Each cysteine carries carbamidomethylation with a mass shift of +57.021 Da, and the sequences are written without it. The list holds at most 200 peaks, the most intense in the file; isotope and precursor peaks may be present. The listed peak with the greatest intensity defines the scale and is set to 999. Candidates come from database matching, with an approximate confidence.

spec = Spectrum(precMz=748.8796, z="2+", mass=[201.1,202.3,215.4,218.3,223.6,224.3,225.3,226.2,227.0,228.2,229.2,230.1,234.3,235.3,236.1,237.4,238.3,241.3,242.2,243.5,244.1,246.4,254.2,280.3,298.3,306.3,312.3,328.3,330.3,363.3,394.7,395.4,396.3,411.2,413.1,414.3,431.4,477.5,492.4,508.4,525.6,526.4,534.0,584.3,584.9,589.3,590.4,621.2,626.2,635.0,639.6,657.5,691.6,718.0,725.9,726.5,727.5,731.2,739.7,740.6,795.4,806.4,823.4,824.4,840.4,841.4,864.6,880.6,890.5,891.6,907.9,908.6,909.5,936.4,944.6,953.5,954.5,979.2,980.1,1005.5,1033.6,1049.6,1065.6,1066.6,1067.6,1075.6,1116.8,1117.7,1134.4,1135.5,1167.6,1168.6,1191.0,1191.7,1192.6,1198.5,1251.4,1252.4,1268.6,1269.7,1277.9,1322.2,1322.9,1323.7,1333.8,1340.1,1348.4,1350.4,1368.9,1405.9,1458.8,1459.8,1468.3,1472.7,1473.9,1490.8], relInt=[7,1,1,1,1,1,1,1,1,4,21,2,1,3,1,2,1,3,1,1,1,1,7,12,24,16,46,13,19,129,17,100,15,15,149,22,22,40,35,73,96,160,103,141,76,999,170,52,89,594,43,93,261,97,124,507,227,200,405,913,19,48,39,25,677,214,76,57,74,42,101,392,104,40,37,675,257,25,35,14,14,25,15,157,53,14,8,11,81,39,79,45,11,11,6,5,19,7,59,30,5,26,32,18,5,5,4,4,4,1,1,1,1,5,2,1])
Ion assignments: 363.3 y3, 492.4 y4, 589.3 y5, 726.5 y6, 840.4 y7, 953.5 y8, 477.5 y8^2, 1066.6 y9, 534.0 y9^2, 1167.6 y10, 584.3 y10^2, 1268.6 y11, 635.0 y11^2, 691.6 y12^2, 229.2 b2, 431.4 b4, 657.5 b6, 908.6 b8, 1322.9 b12, 823.4 y7-NH3, 936.4 y8-NH3, 1049.6 y9-NH3, 312.3 b3-H2O, 413.1 b4-H2O, 526.4 b5-H2O, 890.5 b8-H2O, 880.6 a8, 739.7 prec-H2O^2, 590.4 y5 iso1, 727.5 y6 iso1, 824.4 y7-NH3 iso1, 841.4 y7 iso1, 909.5 b8 iso1, 954.5 y8 iso1, 1067.6 y9 iso1, 1168.6 y10 iso1, 1269.7 y11 iso1, 1323.7 b12 iso1
Call: DITTLLNHPEGMR
Confidence: firm
Modified residues: none
Precursor error: -0.4 ppm
Cleavages seen: 11 of 12
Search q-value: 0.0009
Residues whose order the peaks leave open: G11-M12

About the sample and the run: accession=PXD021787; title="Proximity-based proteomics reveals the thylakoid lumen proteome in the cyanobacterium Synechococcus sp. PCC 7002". Species in the dataset: Synechococcus sp. and Picosynechococcus sp. PCC 7002. Conditions of this sample: strain: PCC 7002; material: cells; medium: A+ medium, 37 °C, continuous light; treatment: biotin-phenol 2.5 mM 30 min then H2O2 10 mM 1 min (APEX2 labelling); extract: streptavidin enrichment of biotinylated proteins, on-bead trypsin digest. Digestion enzyme: trypsin. Acquisition was done on Q Exactive HF-X. Expect fragment mass errors of up to 0.5 m/z.